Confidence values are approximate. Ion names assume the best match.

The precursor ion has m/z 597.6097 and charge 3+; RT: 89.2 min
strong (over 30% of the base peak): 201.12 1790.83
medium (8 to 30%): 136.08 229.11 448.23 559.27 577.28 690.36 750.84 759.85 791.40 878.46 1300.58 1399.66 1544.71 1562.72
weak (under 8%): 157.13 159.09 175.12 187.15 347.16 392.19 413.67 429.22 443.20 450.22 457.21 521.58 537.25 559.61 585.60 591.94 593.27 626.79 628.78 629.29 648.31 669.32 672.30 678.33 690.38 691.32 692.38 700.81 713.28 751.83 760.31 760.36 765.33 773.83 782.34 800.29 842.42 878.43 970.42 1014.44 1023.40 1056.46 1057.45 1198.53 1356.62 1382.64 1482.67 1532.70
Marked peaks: y3 at 448.23 | y4 at 577.28 | y5 at 690.36 | y6 at 791.40 | y7 at 878.43 | y11 at 1300.58 | y12 at 1399.66 | y13 at 1562.72 | y13^3 at 521.58 | b2 at 229.11 | b3 at 392.19 | y4-H2O at 559.27 | y12-NH3 at 1382.64 | y12-H2O^2 at 691.32 | y13-H2O at 1544.71 | a2 at 201.12 | precursor-NH3^3 at 591.94 | precursor at 1790.83 | imm(Y) at 136.08
Likeliest peptide: DLYVAEALSTLESWR and a calcium ion in place of two protons (+37.947 Da), position not fixed by the fragments [very likely]
Precursor neutral mass: 1789.807 Da

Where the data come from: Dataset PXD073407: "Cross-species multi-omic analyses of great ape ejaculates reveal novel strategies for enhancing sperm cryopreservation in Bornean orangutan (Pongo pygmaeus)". Organisms in this study: Pan troglodytes and Pongo pygmaeus. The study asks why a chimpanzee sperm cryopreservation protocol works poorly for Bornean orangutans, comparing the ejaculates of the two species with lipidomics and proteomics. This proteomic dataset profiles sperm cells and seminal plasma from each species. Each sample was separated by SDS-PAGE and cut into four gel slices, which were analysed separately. The sample: material: sperm cells. Peptides were generated by digestion with trypsin. For these measurements the instrument was Orbitrap Fusion.